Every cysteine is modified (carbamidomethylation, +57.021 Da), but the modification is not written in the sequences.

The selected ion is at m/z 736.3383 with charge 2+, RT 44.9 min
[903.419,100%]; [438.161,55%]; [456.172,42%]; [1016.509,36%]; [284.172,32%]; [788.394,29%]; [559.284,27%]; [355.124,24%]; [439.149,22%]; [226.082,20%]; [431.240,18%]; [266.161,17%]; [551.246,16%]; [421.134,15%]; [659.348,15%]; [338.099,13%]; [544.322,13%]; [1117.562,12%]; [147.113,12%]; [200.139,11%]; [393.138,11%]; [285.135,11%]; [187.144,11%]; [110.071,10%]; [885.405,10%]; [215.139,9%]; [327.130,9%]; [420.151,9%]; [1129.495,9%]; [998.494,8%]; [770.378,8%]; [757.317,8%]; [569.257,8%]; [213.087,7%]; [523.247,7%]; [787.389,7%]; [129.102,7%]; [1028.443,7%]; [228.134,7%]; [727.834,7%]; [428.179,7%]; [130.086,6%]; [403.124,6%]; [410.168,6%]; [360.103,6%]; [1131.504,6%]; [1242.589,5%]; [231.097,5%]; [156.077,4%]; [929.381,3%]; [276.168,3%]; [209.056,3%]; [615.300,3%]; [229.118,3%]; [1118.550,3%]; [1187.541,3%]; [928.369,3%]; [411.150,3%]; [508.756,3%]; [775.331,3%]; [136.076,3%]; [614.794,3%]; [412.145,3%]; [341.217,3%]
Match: [Gln->pyro-Glu]-QNETLDEDLFHK (99%)
Calculated monoisotopic mass: 1470.6627 Da
Bond coverage: 10 of 11
Species: Homo sapiens
Neutral mass: 1470.662 Da
Residues the ladder does not order: Q1-N2
Peaks accounted for:
mz,ion
147.113,y1
284.172,y2
431.240,y3
544.322,y4
659.348,y5
788.394,y6
903.419,y7
1016.509,y8
508.756,y8++
1117.562,y9
559.284,y9++
226.082,b2
355.124,b3
456.172,b4
569.257,b5
129.102,y1-H2O
130.086,y1-NH3
266.161,y2-H2O
770.378,y6-H2O
885.405,y7-H2O
998.494,y8-H2O
614.794,y10-H2O++
209.056,b2-NH3
338.099,b3-NH3
438.161,b4-H2O
439.149,b4-NH3
551.246,b5-H2O
327.130,a3
428.179,a4
187.144,int. TL-CO
213.087,int. ET-H2O
215.139,int. TL
229.118,int. LD
231.097,int. ET
285.135,int. FH
360.103,int. DED
110.071,immonium H
615.300,y10-H2O++ M+1

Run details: Taxon: Homo sapiens. How were the ions fragmented? By HCD.